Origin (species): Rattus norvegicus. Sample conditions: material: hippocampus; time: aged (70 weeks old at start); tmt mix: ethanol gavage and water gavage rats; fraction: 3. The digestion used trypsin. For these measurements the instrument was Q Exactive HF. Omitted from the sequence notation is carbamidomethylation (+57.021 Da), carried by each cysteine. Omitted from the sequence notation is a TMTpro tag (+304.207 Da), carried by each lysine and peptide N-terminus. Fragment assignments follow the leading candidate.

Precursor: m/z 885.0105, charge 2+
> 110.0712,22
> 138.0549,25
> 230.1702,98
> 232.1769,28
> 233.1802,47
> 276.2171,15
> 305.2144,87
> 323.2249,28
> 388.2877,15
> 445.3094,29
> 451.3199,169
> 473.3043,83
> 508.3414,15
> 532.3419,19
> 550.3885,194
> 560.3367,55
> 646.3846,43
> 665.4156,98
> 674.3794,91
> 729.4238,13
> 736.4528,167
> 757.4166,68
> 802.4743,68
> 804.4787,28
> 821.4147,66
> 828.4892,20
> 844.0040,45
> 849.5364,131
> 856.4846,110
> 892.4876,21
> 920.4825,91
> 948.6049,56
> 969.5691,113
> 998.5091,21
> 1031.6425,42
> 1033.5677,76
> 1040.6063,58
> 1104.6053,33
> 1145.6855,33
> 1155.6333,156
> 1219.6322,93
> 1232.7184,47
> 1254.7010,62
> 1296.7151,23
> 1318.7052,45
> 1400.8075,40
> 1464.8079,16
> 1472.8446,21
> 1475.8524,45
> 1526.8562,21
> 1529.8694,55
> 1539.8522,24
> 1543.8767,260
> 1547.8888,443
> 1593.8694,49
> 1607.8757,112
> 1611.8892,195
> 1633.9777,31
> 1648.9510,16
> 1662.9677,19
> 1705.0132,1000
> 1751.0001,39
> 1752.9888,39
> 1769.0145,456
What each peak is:
451.3199: y1 +K
550.3885: y2 +V
665.4156: y3 +D
736.4528: y4 +A
849.5364: y5 +I
948.6049: y6 +V
1296.7151: y9 +SNM[+15.9949]
473.3043: b2 +PA
560.3367: b3 +S
674.3794: b4 +N
821.4147: b5 +M[+15.9949]
920.4825: b6 +V
1033.5677: b7 +I
1104.6053: b8 +A
1219.6322: b9 +D
1318.7052: b10 +V
1031.6425: y7-CH4SO
1145.6855: y8-CH4SO
1232.7184: y9-CH4SO
757.4166: b5-CH4SO
856.4846: b6-CH4SO
969.5691: b7-CH4SO
1040.6063: b8-CH4SO
1155.6333: b9-CH4SO
1254.7010: b10-CH4SO
445.3094: a2
532.3419: a3
646.3846: a4
892.4876: a6
1769.0145: precursor
305.2144: tag ion
Best match: PASNM[+15.9949]VIADVK, 99%
Molecular formula: C65[13C]14H135N15[15N]4O23S
Calculated mass: 1768.0050 Da
Share of listed intensity explained: 49%
Precursor neutral mass: 1768.006 Da
Residues the ladder does not order: P1-A2